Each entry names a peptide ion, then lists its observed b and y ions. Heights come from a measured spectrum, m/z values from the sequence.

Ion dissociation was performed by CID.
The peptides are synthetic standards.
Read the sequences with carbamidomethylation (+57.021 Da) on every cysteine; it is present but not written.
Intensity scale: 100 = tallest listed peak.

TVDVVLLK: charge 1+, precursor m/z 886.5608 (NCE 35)
260.197 <4.9> [y2]
316.150 <31.7> [b3]
373.281 <73.2> [y3]
415.219 <51.2> [b4]
472.349 <46.3> [y4]
514.287 <65.9> [b5]
571.418 <100.0> [y5]
627.371 <95.1> [b6]
686.445 <36.6> [y6]
740.455 <36.6> [b7]
785.513 <2.4> [y7]

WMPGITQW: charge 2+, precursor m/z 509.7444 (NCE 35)
205.097 <24.1> [y1]
472.201 <24.1> [b4]
547.287 <100.0> [y4]
686.333 <6.9> [b6]
814.392 <37.9> [b7]
832.402 <10.3> [y7]

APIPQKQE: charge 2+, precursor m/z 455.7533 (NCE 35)
148.060 <2.0> [y1]
169.097 <12.0> [b2]
276.119 <1.0> [y2]
282.181 <24.0> [b3]
315.166 <8.0> [y5^2]
371.708 <20.0> [y6^2]
382.227 <2.0> [b7^2]
404.214 <3.0> [y3]
420.235 <8.0> [y7^2]
507.293 <2.0> [b5]
532.273 <2.0> [y4]
629.325 <100.0> [y5]
635.388 <7.0> [b6]
742.409 <8.0> [y6]
763.446 <3.0> [b7]

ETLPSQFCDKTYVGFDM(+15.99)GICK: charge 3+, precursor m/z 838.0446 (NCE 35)
307.143 <5.0> [y2]
344.182 <2.0> [b3]
443.694 <6.0> [y7^2]
472.204 <8.0> [y8^2]
477.249 <5.0> [y4]
521.738 <17.0> [y9^2]
528.266 <2.0> [b5]
603.270 <5.0> [y10^2]
624.284 <8.0> [y5]
653.794 <2.0> [y11^2]
654.300 <3.0> [b11^2]
656.325 <4.0> [b6]
717.841 <39.0> [y12^2]
735.832 <9.0> [b12^2]
739.311 <15.0> [y6]
775.355 <7.0> [y13^2]
785.366 <23.0> [b13^2]
803.393 <7.0> [b7]
813.877 <8.0> [b14^2]
855.370 <5.0> [y14^2]
886.380 <14.0> [y7]
887.411 <12.0> [b15^2]
928.904 <14.0> [y15^2]
943.401 <58.0> [y8]
944.925 <18.0> [b16^2]
963.424 <2.0> [b8]
992.934 <3.0> [y16^2]
1018.442 <4.0> [b17^2]
1042.470 <28.0> [y9]
1046.953 <2.0> [b18^2]
1078.451 <3.0> [b9]
1084.976 <100.0> [y18^2]
1103.495 <6.0> [b19^2]
1141.518 <13.0> [y19^2]
1183.510 <7.0> [b20^2]
1192.042 <1.0> [y20^2]
1205.533 <3.0> [y10]
1206.546 <4.0> [b10]
1307.594 <2.0> [b11]
1434.676 <1.0> [y12]
1470.657 <2.0> [b12]

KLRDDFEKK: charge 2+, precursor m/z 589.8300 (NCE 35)
257.161 <3.8> [b4^2]
275.208 <20.0> [y2]
276.163 <3.8> [y4^2]
314.674 <5.0> [b5^2]
333.676 <6.2> [y5^2]
398.287 <10.0> [b3]
404.250 <8.8> [y3]
452.730 <11.2> [b7^2]
469.241 <10.0> [y7^2]
513.314 <32.5> [b4]
516.777 <100.0> [b8^2]
525.783 <96.2> [y8^2]
551.319 <43.8> [y4]
628.341 <25.0> [b5]
666.346 <18.8> [y5]
775.410 <10.0> [b6]
781.373 <3.8> [y6]
904.452 <91.3> [b7]
1032.547 <42.5> [b8]
1050.558 <2.5> [y8]

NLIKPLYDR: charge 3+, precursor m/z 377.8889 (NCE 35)
175.119 <3.0> [y1]
227.108 <3.0> [y3^2]
228.134 <17.0> [b2]
290.146 <3.0> [y2]
332.177 <3.0> [y5^2]
340.229 <5.0> [b6^2]
341.218 <2.0> [b3]
396.224 <12.0> [y6^2]
421.760 <4.0> [b7^2]
453.209 <100.0> [y3]
509.308 <5.0> [y8^2]
663.346 <13.0> [y5]

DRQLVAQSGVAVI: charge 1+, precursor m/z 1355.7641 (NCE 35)
811.442 <1.0> [b7]
1054.564 <1.0> [b10]
1125.601 <3.0> [b11]
1224.670 <6.0> [b12]
1240.737 <100.0> [y12]

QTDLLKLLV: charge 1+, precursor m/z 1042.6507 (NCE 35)
458.225 <2.0> [b4]
472.349 <6.0> [y4]
571.309 <8.0> [b5]
585.433 <3.0> [y5]
698.517 <8.0> [y6]
699.404 <7.0> [b6]
812.488 <33.0> [b7]
813.544 <3.0> [y7]
925.572 <100.0> [b8]